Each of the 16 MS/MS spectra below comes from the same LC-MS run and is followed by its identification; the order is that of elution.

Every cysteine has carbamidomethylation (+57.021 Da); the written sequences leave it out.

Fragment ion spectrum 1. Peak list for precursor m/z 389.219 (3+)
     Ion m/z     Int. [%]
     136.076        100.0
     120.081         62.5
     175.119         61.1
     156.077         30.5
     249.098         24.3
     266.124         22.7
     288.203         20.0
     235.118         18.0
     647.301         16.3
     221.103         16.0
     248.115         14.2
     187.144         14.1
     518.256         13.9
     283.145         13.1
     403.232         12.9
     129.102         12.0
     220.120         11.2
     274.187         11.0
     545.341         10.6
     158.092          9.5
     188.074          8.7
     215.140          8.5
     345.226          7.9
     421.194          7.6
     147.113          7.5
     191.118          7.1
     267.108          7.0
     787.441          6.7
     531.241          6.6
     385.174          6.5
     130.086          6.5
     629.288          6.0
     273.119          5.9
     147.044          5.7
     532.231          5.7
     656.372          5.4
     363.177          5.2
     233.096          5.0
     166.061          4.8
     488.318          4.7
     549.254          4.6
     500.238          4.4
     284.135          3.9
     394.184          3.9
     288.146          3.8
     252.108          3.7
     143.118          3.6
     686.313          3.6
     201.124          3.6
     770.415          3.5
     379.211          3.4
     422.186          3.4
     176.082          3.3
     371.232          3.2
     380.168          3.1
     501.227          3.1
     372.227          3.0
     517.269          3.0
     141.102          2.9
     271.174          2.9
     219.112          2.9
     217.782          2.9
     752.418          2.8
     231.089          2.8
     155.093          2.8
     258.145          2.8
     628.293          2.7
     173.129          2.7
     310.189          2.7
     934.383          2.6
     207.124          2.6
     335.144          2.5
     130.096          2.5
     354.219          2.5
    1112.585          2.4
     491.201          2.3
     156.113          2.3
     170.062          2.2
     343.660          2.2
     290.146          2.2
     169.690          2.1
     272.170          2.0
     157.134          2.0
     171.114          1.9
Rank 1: IQHNQGVTIR
Match confidence: very strong
Runners-up: none in contention
Modifications: none | Monoisotopic mass: 1164.6364 Da
Fragment ions: 158.092: y1-NH3, 175.119: y1, 271.174: y2-NH3, 288.203: y2, 372.227: y3-NH3, 379.211: b3, 488.318: y4, 545.341: y5, 656.372: y6-NH3, 770.415: y7-NH3, 787.441: y7

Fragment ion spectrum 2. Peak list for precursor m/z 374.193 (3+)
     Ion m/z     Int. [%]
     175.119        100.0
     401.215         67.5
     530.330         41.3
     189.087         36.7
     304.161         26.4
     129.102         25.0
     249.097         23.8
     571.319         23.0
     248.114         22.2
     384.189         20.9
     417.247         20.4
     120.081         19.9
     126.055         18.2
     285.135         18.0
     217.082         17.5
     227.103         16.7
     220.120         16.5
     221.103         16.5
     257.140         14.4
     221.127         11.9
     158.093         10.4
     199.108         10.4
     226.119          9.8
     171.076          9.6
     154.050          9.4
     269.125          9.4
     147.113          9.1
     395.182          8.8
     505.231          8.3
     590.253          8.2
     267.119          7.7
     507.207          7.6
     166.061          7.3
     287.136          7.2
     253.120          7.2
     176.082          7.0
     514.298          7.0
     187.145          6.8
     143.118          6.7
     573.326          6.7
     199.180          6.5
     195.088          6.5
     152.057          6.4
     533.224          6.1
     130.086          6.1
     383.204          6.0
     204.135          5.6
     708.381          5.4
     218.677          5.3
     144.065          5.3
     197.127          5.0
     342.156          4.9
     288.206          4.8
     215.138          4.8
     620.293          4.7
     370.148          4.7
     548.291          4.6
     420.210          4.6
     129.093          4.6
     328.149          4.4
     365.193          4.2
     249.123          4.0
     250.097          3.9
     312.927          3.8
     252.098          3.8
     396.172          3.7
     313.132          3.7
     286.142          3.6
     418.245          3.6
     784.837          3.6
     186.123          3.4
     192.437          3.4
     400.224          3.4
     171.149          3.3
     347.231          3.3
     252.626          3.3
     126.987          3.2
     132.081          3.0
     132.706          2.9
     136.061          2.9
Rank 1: QHFHGLPER
Match confidence: very strong
Runners-up: none in contention
Modifications: none | Monoisotopic mass: 1119.5574 Da
Fragment ions: 120.081: Imm-F, 158.093: y1-NH3, 175.119: y1, 195.088: internal HG, 199.108: internal PE-CO, 227.103: internal PE, 248.114: b2-H2O, 249.097: b2-NH3, 257.140: internal HF-CO, 267.119: b4-NH3++, 285.135: internal HF, 287.136: y2-NH3, 304.161: y2, 342.156: internal FHG, 383.204: y3-H2O, 384.189: y3-NH3, 395.182: b3-H2O, 401.215: y3, 514.298: y4, 533.224: b4-NH3, 571.319: y5, 590.253: b5-NH3, 708.381: y6

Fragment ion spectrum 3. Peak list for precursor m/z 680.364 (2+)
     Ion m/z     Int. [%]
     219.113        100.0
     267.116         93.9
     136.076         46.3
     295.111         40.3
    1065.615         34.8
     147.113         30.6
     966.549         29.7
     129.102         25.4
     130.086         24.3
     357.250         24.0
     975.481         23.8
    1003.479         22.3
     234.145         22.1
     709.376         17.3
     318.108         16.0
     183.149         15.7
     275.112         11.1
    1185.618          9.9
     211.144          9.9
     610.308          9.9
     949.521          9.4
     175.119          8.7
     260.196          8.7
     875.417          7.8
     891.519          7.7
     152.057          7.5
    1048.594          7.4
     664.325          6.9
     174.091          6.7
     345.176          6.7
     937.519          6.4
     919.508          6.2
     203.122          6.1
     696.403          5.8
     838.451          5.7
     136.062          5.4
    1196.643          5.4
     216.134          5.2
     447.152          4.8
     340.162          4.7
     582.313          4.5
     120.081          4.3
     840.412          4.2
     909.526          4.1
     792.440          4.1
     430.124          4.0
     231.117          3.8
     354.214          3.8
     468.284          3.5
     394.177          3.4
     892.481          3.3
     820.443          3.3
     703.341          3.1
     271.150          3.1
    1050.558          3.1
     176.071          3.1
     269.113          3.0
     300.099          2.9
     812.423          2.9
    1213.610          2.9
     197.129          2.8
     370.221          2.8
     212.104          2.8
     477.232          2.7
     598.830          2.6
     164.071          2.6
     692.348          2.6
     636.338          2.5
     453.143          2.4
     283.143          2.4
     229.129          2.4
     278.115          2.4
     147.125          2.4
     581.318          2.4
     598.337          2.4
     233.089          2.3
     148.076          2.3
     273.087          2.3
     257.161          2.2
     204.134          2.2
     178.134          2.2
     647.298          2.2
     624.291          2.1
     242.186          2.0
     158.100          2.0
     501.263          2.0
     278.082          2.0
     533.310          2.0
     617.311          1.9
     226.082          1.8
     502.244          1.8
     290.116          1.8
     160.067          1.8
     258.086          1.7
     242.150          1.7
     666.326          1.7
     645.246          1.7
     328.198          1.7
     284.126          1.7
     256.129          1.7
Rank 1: YMVGGRPNQPLK
Match confidence: very strong
Runners-up: none in contention
Modifications: none | Monoisotopic mass: 1358.7129 Da
Fragment ions: 129.102: y1-H2O, 130.086: y1-NH3, 136.076: Imm-Y, 147.113: y1, 183.149: internal PL-CO, 203.122: internal MV-CO, 211.144: internal PL, 212.104: internal PN, 231.117: internal MV, 242.186: y2-H2O, 260.196: y2, 267.116: a2, 271.150: internal GGR, 295.111: b2, 340.162: internal PNQ, 357.250: y3, 370.221: internal VGGR, 394.177: b3, 468.284: y4-NH3, 502.244: b9++, 533.310: y10++, 598.830: y11++, 647.298: b6-NH3, 664.325: b6, 696.403: y6, 875.417: b8, 909.526: y8, 949.521: y9-NH3, 966.549: y9, 975.481: a9, 1003.479: b9, 1048.594: y10-NH3, 1065.615: y10, 1185.618: a11, 1196.643: y11, 1213.610: b11

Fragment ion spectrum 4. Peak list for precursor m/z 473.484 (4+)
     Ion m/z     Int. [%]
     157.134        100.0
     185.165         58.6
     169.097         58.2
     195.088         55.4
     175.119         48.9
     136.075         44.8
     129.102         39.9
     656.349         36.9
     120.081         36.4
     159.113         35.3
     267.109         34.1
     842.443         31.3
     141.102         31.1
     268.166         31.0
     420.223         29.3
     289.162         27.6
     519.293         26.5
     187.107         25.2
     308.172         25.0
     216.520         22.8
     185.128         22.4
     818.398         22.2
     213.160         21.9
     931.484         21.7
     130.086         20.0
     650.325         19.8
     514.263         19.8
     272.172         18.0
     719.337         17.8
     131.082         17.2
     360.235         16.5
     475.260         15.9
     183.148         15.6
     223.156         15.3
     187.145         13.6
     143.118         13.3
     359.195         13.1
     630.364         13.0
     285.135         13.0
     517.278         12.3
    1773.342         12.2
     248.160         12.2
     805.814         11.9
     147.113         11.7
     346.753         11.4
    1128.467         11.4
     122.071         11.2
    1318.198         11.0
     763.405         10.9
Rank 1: ALGTIGHIGCYSFHETK
Match confidence: strong
Runners-up: none in contention
Modifications: only the fixed ones | Monoisotopic mass: 1889.9094 Da
Fragment ions: 120.081: Imm-F, 129.102: y1-H2O, 130.086: y1-NH3, 136.075: Imm-Y, 147.113: y1, 157.134: a2, 185.128: b2, 248.160: y2, 308.172: internal IGH, 359.195: y3-H2O, 514.263: y4, 1128.467: y9

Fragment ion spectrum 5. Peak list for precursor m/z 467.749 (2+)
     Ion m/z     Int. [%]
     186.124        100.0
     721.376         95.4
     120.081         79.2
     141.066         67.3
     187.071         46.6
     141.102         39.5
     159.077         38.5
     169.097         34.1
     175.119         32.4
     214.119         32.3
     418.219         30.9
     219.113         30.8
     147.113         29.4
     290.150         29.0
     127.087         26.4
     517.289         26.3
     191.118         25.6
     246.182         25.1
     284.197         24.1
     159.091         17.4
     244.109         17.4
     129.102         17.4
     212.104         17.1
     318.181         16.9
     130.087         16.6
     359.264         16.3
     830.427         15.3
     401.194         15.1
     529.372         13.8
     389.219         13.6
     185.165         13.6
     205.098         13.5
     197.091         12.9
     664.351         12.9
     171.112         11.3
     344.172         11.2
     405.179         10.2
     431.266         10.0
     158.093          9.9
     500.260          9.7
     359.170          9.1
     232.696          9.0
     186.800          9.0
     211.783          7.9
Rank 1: NVGFVGWR
Match confidence: very strong
Runners-up: none in contention
Modifications: none | Monoisotopic mass: 933.4821 Da
Fragment ions: 120.081: Imm-F, 158.093: y1-NH3, 159.091: Imm-W, 175.119: y1, 186.124: a2, 197.091: b2-NH3, 205.098: internal GF, 214.119: b2, 244.109: internal GW, 344.172: y2-NH3, 401.194: y3-NH3, 418.219: y3, 517.289: y4, 664.351: y5, 721.376: y6

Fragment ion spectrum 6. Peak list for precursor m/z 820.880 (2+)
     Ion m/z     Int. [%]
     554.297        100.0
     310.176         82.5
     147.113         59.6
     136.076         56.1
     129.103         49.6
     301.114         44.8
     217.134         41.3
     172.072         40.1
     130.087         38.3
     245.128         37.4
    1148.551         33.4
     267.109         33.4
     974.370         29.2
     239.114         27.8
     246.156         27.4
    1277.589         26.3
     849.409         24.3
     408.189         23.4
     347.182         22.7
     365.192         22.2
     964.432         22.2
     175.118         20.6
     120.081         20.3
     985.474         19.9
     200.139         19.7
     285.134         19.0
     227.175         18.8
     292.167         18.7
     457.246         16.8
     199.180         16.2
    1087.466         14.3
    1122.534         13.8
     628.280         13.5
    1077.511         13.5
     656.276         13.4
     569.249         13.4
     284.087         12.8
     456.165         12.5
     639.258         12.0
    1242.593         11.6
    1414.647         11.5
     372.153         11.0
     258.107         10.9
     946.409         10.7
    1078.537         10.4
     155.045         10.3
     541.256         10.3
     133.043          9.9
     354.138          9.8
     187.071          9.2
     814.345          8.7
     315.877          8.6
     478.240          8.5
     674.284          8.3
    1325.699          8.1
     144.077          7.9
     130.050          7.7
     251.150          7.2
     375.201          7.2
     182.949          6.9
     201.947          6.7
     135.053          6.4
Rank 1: NGEAFHTGCIPFYK
Match confidence: very strong
Runners-up: none in contention
Modifications: only the fixed ones | Monoisotopic mass: 1639.7453 Da
Fragment ions: 120.081: Imm-F, 129.103: y1-H2O, 130.087: y1-NH3, 133.043: Imm-C(cam), 136.076: Imm-Y, 144.077: a2, 147.113: y1, 155.045: b2-NH3, 172.072: b2, 187.071: internal GE, 217.134: internal PF-CO, 239.114: internal HT, 245.128: internal PF, 258.107: internal GEA, 284.087: b3-NH3, 285.134: internal FH, 292.167: y2-H2O, 301.114: b3, 310.176: y2, 354.138: b4-H2O, 372.153: b4, 408.189: internal PFY, 456.165: internal HTGC, 457.246: y3, 554.297: y4, 628.280: a6, 639.258: b6-NH3, 656.276: b6, 814.345: b8, 974.370: b9, 985.474: y8, 1087.466: b10, 1122.534: y9

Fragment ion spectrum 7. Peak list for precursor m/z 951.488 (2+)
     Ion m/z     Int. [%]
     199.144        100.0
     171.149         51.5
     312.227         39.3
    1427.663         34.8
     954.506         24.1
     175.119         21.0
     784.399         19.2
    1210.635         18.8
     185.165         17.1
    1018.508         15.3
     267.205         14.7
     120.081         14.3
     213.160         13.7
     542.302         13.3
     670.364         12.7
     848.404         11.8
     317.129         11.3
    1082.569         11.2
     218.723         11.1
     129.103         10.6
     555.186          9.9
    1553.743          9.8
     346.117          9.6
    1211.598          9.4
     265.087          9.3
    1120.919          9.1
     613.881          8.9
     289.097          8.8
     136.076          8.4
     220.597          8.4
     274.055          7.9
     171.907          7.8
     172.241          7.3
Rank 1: VVIVGCGAQGLNQGLNM[Oxidation]R
Match confidence: strong
Runners-up: none in contention
Modifications: oxidation on M17 | Monoisotopic mass: 1900.9611 Da
Fragment ions: 171.149: a2, 175.119: y1, 185.165: internal VI-CO, 199.144: b2, 213.160: internal VI, 289.097: internal CGA, 312.227: b3, 317.129: internal VGC, 346.117: internal GCGA, 542.302: y5-CH4SO, 670.364: y6-CH4SO, 848.404: y7, 954.506: y9-CH4SO, 1018.508: y9, 1082.569: y10-CH4SO, 1210.635: y12-CH4SO

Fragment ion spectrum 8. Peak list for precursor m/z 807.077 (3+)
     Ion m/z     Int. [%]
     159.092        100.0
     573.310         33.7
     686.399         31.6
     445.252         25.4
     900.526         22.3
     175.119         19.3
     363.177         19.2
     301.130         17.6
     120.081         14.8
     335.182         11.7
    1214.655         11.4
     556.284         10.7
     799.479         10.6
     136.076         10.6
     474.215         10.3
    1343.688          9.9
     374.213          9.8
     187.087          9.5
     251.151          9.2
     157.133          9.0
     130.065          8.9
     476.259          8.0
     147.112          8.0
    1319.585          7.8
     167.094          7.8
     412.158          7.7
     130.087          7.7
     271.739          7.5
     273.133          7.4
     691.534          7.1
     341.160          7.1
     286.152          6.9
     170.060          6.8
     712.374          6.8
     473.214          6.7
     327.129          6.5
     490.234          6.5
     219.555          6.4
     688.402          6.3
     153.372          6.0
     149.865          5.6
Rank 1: ATWNQPAGHLEANETLIQAAQR
Match confidence: strong
Runners-up: none in contention
Modifications: none | Monoisotopic mass: 2418.2040 Da
Fragment ions: 159.092: Imm-W, 175.119: y1, 251.151: internal HL, 273.133: internal WN-CO, 286.152: y2-NH3, 301.130: internal WN, 341.160: b3-H2O, 363.177: internal PAGH, 374.213: y3, 445.252: y4, 473.214: b4, 476.259: internal PAGHL, 556.284: y5-NH3, 573.310: y5, 686.399: y6, 799.479: y7, 900.526: y8, 1214.655: y11, 1343.688: y12

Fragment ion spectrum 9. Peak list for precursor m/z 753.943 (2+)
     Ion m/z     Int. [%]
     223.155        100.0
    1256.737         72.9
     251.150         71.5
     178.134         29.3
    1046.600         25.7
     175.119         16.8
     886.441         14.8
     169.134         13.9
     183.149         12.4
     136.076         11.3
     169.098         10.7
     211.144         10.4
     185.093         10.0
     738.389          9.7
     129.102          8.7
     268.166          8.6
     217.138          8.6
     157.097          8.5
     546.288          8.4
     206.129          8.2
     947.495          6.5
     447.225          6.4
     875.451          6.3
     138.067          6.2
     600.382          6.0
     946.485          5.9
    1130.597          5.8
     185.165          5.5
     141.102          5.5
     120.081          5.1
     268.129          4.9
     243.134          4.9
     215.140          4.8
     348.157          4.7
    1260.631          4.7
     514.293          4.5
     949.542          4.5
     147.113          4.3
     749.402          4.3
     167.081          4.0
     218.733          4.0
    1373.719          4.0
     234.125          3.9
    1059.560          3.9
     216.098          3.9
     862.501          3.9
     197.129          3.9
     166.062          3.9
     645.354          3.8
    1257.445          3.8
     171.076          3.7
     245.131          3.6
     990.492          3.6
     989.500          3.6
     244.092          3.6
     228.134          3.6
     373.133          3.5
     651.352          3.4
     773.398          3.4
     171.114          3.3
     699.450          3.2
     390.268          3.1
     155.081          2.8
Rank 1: HLPLPSYVVVQVR
Match confidence: very strong
Runners-up: none in contention
Modifications: none | Monoisotopic mass: 1505.8718 Da
Fragment ions: 136.076: Imm-Y, 157.097: internal PS-CO, 167.081: internal PS-H2O, 175.119: y1, 183.149: internal LP-CO, 185.093: internal PS, 211.144: internal LP, 223.155: a2, 228.134: internal VQ, 251.150: b2, 348.157: internal PSY, 447.225: internal PSYV, 546.288: internal PSYVV, 600.382: y5, 699.450: y6, 949.542: y8, 1046.600: y9, 1256.737: y11

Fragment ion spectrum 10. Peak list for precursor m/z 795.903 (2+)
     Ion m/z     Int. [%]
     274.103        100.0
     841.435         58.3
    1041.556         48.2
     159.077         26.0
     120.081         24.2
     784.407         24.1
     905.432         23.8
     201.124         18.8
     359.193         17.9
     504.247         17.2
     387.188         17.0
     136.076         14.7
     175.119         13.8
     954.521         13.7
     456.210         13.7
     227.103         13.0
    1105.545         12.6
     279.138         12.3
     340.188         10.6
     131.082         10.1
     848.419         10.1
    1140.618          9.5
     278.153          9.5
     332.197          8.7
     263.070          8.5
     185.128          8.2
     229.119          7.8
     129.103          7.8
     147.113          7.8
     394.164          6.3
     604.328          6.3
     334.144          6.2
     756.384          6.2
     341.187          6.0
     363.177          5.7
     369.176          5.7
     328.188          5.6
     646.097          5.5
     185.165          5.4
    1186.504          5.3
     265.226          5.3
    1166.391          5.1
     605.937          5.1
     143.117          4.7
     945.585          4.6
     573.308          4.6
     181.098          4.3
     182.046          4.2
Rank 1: SADLVSIGPM[Oxidation]LQGMR
Match confidence: very strong
Runners-up: none in contention
Modifications: oxidation on M10 | Monoisotopic mass: 1589.7905 Da
Fragment ions: 131.082: a2, 159.077: b2, 175.119: y1, 274.103: b3, 328.188: internal DLV, 359.193: a4, 363.177: y3, 369.176: b4-H2O, 387.188: b4, 604.328: y5, 841.435: y8-CH4SO, 848.419: y7, 905.432: y8, 954.521: y9-CH4SO, 1041.556: y10-CH4SO, 1105.545: y10, 1140.618: y11-CH4SO

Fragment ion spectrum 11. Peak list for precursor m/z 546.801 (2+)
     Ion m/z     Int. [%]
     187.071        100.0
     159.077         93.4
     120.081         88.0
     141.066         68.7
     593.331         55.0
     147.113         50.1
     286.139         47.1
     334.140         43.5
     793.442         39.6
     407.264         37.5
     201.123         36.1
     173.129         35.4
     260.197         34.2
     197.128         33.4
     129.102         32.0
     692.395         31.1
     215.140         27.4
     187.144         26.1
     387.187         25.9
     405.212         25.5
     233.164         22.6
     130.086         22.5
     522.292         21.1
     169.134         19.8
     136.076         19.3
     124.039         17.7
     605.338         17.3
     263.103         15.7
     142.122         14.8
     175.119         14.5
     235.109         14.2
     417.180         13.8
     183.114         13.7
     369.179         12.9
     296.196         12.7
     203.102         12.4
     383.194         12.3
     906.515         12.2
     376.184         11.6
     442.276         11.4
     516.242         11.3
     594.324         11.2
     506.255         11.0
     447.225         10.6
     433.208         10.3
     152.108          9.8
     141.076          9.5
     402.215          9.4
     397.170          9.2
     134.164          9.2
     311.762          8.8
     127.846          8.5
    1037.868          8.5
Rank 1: GELTVADFIK
Match confidence: very strong
Runners-up: none in contention
Modifications: none | Monoisotopic mass: 1091.5863 Da
Fragment ions: 120.081: Imm-F, 129.102: y1-H2O, 130.086: y1-NH3, 147.113: y1, 159.077: a2, 173.129: internal TV-CO, 183.114: internal TV-H2O, 187.071: b2, 187.144: internal LT-CO, 197.128: internal LT-H2O, 201.123: internal TV, 215.140: internal LT, 235.109: internal DF-CO, 260.197: y2, 263.103: internal DF, 286.139: internal VAD, 334.140: internal ADF, 376.184: internal DFI, 383.194: b4-H2O, 387.187: internal TVAD, 407.264: y3, 433.208: internal VADF, 447.225: internal ADFI, 522.292: y4, 593.331: y5, 692.395: y6, 793.442: y7

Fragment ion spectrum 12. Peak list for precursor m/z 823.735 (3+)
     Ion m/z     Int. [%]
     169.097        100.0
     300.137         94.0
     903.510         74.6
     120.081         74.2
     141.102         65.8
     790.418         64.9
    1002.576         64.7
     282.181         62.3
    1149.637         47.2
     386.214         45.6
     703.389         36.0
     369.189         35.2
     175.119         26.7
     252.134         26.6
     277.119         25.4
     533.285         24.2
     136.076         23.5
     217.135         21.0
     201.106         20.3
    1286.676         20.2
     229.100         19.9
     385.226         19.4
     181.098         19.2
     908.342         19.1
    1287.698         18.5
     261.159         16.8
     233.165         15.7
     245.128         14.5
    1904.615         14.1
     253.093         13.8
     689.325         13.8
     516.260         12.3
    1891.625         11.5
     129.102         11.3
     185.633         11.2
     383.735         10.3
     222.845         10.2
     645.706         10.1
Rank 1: MPALFESYEDHFVLSGLFPNR
Match confidence: very strong
Runners-up: none in contention
Modifications: none | Monoisotopic mass: 2468.1835 Da
Fragment ions: 120.081: Imm-F, 136.076: Imm-Y, 141.102: internal PA-CO, 169.097: internal PA, 175.119: y1, 201.106: a2, 217.135: internal FP-CO, 229.100: b2, 233.165: internal LF-CO, 245.128: internal FP, 253.093: internal DH, 261.159: internal LF, 277.119: internal FE, 282.181: internal PAL, 300.137: b3, 369.189: y3-NH3, 386.214: y3, 516.260: y4-NH3, 533.285: y4, 689.325: b6, 703.389: y6, 790.418: y7, 903.510: y8, 1002.576: y9, 1149.637: y10, 1286.676: y11

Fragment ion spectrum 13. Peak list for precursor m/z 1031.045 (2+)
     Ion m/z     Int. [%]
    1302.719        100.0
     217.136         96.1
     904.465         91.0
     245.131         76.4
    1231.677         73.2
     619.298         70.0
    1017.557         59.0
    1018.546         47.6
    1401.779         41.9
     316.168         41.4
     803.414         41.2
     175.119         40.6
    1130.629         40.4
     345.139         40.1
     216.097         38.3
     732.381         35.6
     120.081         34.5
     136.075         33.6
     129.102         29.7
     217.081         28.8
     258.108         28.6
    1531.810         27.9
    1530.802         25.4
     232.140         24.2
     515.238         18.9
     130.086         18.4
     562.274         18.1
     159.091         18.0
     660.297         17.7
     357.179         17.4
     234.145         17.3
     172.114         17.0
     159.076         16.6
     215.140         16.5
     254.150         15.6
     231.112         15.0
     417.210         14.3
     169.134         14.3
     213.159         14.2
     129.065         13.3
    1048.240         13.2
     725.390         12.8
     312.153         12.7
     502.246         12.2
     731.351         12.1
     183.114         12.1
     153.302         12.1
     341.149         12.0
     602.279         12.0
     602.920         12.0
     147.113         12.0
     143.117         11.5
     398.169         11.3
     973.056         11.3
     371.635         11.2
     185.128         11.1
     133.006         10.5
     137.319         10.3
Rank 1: MLASQEVATLITALGCGIGR
Match confidence: very strong
Runners-up: none in contention
Modifications: only the fixed ones | Monoisotopic mass: 2060.0758 Da
Fragment ions: 159.076: internal AS, 175.119: y1, 185.128: internal LA, 215.140: internal TL, 216.097: internal SQ, 217.136: a2, 232.140: y2, 245.131: b2, 258.108: internal QE, 316.168: b3, 345.139: internal SQE, 357.179: internal QEV, 562.274: y5, 602.279: y6-NH3, 619.298: y6, 660.297: b6, 732.381: y7, 803.414: y8, 904.465: y9, 1017.557: y10, 1130.629: y11, 1231.677: y12, 1302.719: y13, 1401.779: y14, 1530.802: y15, 1531.810: y15 13C

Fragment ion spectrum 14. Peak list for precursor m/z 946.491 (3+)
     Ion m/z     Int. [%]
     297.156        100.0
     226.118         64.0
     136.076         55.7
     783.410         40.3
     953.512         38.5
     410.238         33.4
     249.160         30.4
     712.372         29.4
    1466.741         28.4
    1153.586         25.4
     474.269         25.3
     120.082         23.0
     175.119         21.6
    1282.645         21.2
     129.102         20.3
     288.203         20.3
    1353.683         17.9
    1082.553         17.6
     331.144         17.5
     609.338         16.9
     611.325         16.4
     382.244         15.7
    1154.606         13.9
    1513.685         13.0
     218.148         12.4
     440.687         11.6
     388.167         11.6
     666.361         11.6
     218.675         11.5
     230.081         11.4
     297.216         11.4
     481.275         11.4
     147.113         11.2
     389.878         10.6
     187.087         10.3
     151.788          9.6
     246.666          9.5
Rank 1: YIPQAIAQGVCAVLAEAEGIATHGEIR
Match confidence: strong
Runners-up: none in contention
Modifications: only the fixed ones | Monoisotopic mass: 2836.4542 Da
Fragment ions: 136.076: Imm-Y, 175.119: y1, 226.118: internal PQ, 249.160: a2, 288.203: y2, 297.156: y5-H2O++, 331.144: internal VCA, 388.167: internal GVCA, 410.238: internal IPQA, 474.269: y4, 481.275: internal PQAIA, 609.338: internal PQAIAQ, 611.325: y5, 712.372: y6, 783.410: y7, 953.512: y9, 1082.553: y10, 1153.586: y11, 1282.645: y12, 1353.683: y13, 1466.741: y14

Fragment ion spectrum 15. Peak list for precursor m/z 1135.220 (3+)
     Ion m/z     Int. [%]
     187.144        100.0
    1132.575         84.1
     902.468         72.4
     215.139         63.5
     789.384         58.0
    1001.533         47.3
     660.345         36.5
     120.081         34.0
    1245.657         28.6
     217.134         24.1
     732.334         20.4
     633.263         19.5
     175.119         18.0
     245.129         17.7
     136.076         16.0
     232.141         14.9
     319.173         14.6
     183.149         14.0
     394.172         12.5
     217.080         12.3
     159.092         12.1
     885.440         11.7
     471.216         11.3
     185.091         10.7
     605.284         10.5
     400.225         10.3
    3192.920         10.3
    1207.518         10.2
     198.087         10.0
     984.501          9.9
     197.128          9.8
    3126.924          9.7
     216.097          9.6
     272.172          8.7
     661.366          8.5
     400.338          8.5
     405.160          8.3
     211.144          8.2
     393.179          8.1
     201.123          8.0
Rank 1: TLSPFCEVVLHDLTDSENTIMVIENNLSGR
Match confidence: strong
Runners-up: none in contention
Modifications: only the fixed ones | Monoisotopic mass: 3402.6436 Da
Fragment ions: 120.081: Imm-F, 175.119: y1, 185.091: internal SP, 187.144: a2, 197.128: b2-H2O, 198.087: internal NT-H2O, 201.123: internal LS, 215.139: b2, 216.097: internal NT, 217.080: internal TD, 217.134: internal PF-CO, 232.141: y2, 245.129: internal PF, 319.173: y3, 405.160: internal PFC, 471.216: internal IENN, 660.345: y6, 732.334: internal PFCEVV, 789.384: y7, 885.440: y8-NH3, 902.468: y8, 984.501: y9-NH3, 1001.533: y9, 1132.575: y10, 1245.657: y11

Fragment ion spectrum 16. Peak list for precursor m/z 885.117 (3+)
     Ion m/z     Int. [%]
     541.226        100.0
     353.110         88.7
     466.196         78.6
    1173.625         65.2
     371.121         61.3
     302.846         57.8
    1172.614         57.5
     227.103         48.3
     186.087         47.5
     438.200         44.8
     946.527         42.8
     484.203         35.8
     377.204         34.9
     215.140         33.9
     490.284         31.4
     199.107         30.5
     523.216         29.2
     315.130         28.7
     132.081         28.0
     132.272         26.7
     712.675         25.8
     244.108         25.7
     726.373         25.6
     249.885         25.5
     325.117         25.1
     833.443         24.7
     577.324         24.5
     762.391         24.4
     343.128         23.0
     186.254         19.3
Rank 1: [Gln->pyro-Glu]-QDGSLGWITIGQELPELANASLTEK
Match confidence: strong
Runners-up: none in contention
Modifications: cyclisation to pyroglutamate on the N-terminus | Monoisotopic mass: 2652.3283 Da
Fragment ions: 186.087: internal GQ, 199.107: internal PE-CO, 215.140: internal IT, 227.103: internal PE, 244.108: internal GW, 315.130: internal GQE, 343.128: a4, 353.110: b4-H2O, 371.121: b4, 377.204: y3, 466.196: b5-H2O, 484.203: b5, 490.284: y4, 523.216: b6-H2O, 541.226: b6, 577.324: y5, 762.391: y7, 833.443: y8, 946.527: y9, 1172.614: y11, 1173.625: y11 13C

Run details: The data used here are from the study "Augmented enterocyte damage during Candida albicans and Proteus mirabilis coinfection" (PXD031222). The study's record names Candida albicans and Proteus mirabilis HI4320. Recorded for this sample: strain: HI4320; medium: KBM cell culture medium; treatment: none (unconditioned medium); time: 5 h. Digestion: trypsin. Acquisition instrument: Q Exactive HF.